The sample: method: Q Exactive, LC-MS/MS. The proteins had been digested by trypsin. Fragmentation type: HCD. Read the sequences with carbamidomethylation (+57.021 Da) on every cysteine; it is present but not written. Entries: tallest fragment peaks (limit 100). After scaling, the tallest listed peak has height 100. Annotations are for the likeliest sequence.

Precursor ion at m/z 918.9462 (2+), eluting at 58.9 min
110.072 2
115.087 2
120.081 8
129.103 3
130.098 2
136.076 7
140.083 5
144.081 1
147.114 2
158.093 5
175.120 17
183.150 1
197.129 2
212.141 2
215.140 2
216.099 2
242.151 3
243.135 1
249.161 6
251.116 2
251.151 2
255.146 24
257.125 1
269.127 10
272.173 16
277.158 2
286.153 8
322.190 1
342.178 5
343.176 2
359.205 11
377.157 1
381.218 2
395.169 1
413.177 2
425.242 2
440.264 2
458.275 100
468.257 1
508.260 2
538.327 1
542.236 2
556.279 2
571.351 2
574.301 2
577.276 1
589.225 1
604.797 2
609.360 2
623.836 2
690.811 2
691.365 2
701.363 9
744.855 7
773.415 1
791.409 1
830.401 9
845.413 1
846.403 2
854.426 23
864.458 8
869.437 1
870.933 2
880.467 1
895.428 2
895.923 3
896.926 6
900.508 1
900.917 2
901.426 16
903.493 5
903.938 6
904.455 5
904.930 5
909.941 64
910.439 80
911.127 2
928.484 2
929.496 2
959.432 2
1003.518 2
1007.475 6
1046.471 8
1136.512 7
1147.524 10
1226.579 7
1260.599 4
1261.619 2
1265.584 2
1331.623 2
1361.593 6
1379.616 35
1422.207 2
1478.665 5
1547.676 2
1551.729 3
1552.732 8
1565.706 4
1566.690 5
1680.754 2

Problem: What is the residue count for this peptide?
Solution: Peptide length = 16 residues.

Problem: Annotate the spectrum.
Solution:
y4 458.275
p-NH3^2+ 910.439
p-H2O^2+ 909.941
b12 1379.616
y2-NH3 255.146
y15^2+ 854.426
y1 175.120
y2 272.173
y3 359.205
y10 1147.524
b2-NH3 269.127
y6 701.363
y7 830.401
b2 286.153
y9 1046.471
imm F 120.081
b10 1136.512
b12-H2O 1361.593
b9 1007.475
y1-NH3 158.093
y3-NH3 342.178
b13 1478.665
y11 1260.599
b14 1565.706
y14 1551.729
internal IT-H2O 197.129
y8 959.432
y4-H2O 440.264
b4-NH3 413.177
b14-H2O 1547.676
b3 343.176
internal IT 215.140
y5-NH3 556.279
b5 577.276
b7 791.409
y15-H2O^2+ 845.413

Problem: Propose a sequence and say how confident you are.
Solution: ERGSFITSEEQDVSPR (near certain)

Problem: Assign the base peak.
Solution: That's y4 at m/z 458.275, in other words the last 4 residues (VSPR), charge 1+.

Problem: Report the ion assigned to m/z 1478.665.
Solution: The signal at m/z 1478.665 is annotated b13: the first 13 residues (ERGSFITSEEQDV), charge 1+.